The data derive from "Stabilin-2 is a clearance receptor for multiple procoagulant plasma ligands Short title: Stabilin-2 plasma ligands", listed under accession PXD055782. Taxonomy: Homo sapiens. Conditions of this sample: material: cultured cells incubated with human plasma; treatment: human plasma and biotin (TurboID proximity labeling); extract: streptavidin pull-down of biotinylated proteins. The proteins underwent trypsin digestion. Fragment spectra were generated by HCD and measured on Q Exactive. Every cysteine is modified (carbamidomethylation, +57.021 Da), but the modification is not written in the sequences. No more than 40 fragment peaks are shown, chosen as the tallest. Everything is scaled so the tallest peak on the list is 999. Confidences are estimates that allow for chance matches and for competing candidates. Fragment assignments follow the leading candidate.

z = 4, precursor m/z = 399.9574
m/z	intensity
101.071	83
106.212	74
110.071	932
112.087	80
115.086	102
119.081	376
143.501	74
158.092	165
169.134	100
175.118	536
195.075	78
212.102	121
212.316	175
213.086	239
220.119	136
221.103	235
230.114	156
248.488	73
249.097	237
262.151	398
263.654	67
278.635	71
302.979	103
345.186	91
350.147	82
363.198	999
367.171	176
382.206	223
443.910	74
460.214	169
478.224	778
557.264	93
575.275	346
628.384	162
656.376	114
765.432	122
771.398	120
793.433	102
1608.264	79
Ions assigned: 175.118 is y1 | 262.151 is y2 | 363.198 is y3 | 478.224 is y4 | 575.275 is y5 | 771.398 is y7 | 230.114 is b2 | 367.171 is b3 | 158.092 is y1-17 | 345.186 is y3-18 | 460.214 is y4-18 | 557.264 is y5-18 | 212.102 is b2-18 | 213.086 is b2-17 | 350.147 is b3-17 | 101.071 is Imm-Q | 110.071 is Imm-H | 112.087 is Imm-R-17
Sequences that fit:
- TQHTTTRPVPDTSR | 99%
Mods: none
Chemical formula: C65H109N23O24
Calculated mass: 1595.8016 Da
Error: -0.7 ppm
Matched intensity: 67%
Protein: Low-density lipoprotein receptor (LDLR, P01130)
Protein positions: 738-751
Species: Homo sapiens
Measured neutral mass: 1595.800 Da
Order taken from the database: T1-Q2, T4-R7, P8-V9